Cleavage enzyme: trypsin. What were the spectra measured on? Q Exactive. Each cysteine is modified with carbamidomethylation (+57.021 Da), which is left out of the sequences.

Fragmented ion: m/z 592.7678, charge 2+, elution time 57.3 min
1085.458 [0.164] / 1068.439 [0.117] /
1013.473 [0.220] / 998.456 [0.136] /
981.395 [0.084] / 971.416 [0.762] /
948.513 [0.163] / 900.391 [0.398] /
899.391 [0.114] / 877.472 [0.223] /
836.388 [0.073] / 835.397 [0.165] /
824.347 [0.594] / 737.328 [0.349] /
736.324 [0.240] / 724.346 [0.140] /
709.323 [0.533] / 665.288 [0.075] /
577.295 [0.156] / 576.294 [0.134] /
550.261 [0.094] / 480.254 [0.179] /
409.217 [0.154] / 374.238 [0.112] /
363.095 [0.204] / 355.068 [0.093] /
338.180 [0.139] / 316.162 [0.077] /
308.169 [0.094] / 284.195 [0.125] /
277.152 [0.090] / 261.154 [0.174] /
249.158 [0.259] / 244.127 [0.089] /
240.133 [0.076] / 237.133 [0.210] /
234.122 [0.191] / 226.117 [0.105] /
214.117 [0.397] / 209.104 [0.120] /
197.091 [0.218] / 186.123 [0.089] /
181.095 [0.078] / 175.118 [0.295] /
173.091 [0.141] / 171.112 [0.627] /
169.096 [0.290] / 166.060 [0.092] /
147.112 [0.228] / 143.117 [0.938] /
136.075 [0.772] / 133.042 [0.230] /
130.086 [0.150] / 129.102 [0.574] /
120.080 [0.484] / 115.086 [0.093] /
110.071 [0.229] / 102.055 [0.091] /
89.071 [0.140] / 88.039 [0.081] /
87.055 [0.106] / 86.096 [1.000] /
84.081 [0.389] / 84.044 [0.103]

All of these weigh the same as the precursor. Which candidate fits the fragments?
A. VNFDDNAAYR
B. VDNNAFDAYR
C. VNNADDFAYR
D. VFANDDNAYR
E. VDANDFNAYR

A (VNFDDNAAYR).

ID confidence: secure
Peak identities: 87.055 is immonium N, 88.039 is immonium D, 120.080 is immonium F, 136.075 is immonium Y, 175.118 is y1, 186.123 is a2, 197.091 is b2-NH3, 214.117 is b2, 338.180 is y2, 409.217 is y3, 480.254 is y4, 709.323 is y6, 824.347 is y7, 971.416 is y8, 1068.439 is y9-NH3, 1085.458 is y9